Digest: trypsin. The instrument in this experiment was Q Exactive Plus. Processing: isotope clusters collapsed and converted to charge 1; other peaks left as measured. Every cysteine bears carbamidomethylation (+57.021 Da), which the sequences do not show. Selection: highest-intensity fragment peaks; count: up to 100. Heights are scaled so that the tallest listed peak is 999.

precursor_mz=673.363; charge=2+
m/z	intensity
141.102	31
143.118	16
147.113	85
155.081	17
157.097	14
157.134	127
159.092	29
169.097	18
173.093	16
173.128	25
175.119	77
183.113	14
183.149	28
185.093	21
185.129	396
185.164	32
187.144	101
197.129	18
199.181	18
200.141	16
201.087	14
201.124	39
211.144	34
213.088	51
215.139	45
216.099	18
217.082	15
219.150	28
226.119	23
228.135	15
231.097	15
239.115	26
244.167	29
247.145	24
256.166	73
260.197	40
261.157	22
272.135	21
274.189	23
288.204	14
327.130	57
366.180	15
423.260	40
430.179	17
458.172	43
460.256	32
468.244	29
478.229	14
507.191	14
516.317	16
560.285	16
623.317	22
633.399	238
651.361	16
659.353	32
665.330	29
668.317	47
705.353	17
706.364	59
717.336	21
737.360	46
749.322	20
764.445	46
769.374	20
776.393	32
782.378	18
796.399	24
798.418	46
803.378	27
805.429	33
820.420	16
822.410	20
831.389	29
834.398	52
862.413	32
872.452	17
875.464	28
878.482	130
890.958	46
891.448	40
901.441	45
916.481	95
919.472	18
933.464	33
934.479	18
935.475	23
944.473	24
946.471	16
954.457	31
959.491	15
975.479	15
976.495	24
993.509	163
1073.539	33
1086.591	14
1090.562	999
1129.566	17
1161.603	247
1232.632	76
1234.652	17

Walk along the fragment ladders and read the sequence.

The 2+ precursor at m/z 673.363 corresponds to a neutral mass of 1344.711 Da.

We read the y series from the C-terminus, starting from water plus a proton (19.018):
y1 147.113: +128.095 = K
y2 260.197: +113.084 = L/I
y3 423.260: +163.063 = Y
y5 633.399: +210.139 = perhaps L/I + P (order unknown)
y6 764.445: +131.046 = M
y7 878.482: +114.037 = N
y8 993.509: +115.027 = D
y9 1090.562: +97.053 = P
y10 1161.603: +71.041 = A
y11 1232.632: +71.029 = A
From the last y ion to the whole peptide (MH+): 113.09 = L/I

b ladder as read from the N-terminus, with a proton (1.007) as the base:
b2 185.129: +184.122 = perhaps A + L/I (order unknown)
b3 256.166: +71.037 = A
b5 468.244: +212.078 = perhaps D + P (order unknown)

So far the sequence reads LAAPDNM<210.139>YLK, with masses in place of the unread parts. Each L may be isoleucine.

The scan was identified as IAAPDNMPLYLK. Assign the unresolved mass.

210.139 = PL (calculated 210.137)
The peptide's calculated mass is 1344.711 Da.

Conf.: very strong
Peak annotations:
internal-AP-28	141.102
y1	147.113
a2	157.134
internal-AP	169.097
internal-PL-28	183.149
internal-PD-28	185.093
b2	185.129
internal-PL	211.144
internal-PD	213.088
b3	256.166
y2	260.197
internal-PDN	327.130
y3	423.260
internal-PDNM	458.172
b5	468.244
y5	633.399
y6	764.445
y7	878.482
y8	993.509
y9-17	1073.539
y9	1090.562
y10	1161.603
y11	1232.632